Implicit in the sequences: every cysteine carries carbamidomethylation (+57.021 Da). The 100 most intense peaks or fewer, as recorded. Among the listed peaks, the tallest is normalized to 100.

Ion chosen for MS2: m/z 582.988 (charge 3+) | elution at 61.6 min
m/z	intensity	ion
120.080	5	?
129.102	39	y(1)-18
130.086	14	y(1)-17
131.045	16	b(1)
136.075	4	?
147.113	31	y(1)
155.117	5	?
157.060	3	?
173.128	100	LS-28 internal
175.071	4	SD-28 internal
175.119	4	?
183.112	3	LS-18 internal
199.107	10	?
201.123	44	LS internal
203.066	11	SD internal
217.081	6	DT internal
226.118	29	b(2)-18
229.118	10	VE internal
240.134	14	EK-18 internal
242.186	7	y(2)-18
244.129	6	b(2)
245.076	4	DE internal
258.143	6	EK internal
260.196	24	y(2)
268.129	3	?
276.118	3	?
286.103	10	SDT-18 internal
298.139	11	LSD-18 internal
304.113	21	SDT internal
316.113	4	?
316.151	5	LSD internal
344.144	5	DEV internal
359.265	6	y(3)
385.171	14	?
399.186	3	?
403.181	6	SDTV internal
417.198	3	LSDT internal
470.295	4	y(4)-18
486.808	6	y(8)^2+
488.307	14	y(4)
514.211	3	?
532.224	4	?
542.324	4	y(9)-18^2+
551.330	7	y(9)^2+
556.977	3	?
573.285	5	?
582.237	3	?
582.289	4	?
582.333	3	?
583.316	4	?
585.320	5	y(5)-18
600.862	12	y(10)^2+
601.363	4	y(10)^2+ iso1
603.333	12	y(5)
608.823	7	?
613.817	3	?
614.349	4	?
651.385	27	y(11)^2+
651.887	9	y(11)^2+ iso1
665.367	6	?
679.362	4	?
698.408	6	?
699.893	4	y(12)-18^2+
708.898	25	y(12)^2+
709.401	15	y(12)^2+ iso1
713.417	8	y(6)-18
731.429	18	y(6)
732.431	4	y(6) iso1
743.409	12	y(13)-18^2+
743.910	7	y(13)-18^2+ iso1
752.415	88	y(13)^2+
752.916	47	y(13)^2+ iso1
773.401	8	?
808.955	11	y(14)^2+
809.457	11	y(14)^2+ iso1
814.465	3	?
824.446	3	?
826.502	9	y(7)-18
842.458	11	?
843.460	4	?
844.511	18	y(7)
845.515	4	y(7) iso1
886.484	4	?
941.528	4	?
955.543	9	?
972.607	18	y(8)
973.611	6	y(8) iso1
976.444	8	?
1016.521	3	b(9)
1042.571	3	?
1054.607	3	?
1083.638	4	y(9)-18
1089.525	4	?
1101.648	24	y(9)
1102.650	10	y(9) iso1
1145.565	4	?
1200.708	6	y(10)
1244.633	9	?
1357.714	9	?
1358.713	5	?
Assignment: [Carbamyl]-SLSDTVEKLKDEVLK
Match confidence: 0.99
Theoretical neutral mass: 1745.9411 Da | Backbone bonds with an ion: 14 of 14 | Protein's organism: Homo sapiens

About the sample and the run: This sample is of Homo sapiens origin. Recorded for this sample: clinical group: histologically normal; time: fetal; material: testis; extract: basic reversed-phase peptide fractionation; method: basic reversed-phase fractionation, LTQ Orbitrap Elite; fraction: 26. The proteins underwent trypsin digestion. Which fragmentation method? HCD.